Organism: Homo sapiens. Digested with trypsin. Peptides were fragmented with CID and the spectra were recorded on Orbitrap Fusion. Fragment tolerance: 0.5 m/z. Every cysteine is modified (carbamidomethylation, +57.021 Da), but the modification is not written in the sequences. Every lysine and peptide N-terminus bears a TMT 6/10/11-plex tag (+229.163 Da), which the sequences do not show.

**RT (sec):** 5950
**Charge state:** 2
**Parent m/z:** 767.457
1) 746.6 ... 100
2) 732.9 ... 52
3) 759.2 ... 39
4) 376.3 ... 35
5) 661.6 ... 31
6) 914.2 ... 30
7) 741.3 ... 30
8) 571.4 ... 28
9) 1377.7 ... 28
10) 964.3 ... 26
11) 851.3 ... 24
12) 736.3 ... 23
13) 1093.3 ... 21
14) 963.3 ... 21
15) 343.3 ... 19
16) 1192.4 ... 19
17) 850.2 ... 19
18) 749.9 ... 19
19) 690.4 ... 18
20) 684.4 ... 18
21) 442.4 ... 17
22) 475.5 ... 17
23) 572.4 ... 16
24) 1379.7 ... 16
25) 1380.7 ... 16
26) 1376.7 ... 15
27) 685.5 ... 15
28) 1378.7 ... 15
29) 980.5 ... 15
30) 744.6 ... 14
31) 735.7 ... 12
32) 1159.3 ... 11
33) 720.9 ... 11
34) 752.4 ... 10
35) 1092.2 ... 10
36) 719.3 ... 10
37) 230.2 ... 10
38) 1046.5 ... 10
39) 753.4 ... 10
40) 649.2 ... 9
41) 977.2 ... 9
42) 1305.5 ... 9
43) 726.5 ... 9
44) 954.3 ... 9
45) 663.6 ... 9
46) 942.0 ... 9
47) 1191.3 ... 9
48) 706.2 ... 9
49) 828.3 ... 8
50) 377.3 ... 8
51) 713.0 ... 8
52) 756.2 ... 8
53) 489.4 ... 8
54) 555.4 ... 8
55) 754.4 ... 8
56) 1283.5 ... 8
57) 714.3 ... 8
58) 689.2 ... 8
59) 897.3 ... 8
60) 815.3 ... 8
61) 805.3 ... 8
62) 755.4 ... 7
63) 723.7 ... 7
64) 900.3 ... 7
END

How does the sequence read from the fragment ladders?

A precursor at m/z 767.457 with charge 2+ means a neutral mass of 1532.899 Da.

The y ladder begins at 19.018 (water plus a proton) and is read from the C-terminus:
y1 376.3: +357.3 = K(+229.16)
y2 489.4: +113.1 = L/I
y3 649.2: +159.8 = C(+57.02)
y4 706.2: +57.0 = G
y 963.3: +257.1 = a gap that could be A + W, or C(+57.02) + P, or E + Q, or R + T
Subtract the last y ion from the whole peptide (MH+): 570.6 = an open gap

b ladder, starting at 1.007 for a proton, read from the N-terminus:
b1 343.3: +342.3 = L/I with the terminal +229.16
b2 442.4: +99.1 = V
b3 571.4: +129.0 = E
b4 684.4: +113.0 = L/I

Given the precursor mass, the b ion at 684.4 and the y ion at 706.2 break bonds that are 144.3 apart: a gap that could be G + S

Result: LVEL[gap 144.3]GCLK, incomplete where a mass is shown. L stands for leucine or isoleucine, which have the same mass.

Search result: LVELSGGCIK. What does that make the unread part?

144.3: SG, 144.053 by calculation
Its calculated mass is 1532.900 Da, and the precursor gives 1532.899.

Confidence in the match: 0.99
Fragment assignments: 376.3 [y1]; 571.4 [b3]; 963.3 [y7]; 343.3 [b1]; 684.4 [b4]; 442.4 [b2]; 649.2 [y3]; 706.2 [y4]; 377.3 [y1 isotope]; 489.4 [y2]; 689.2 [y4-NH3]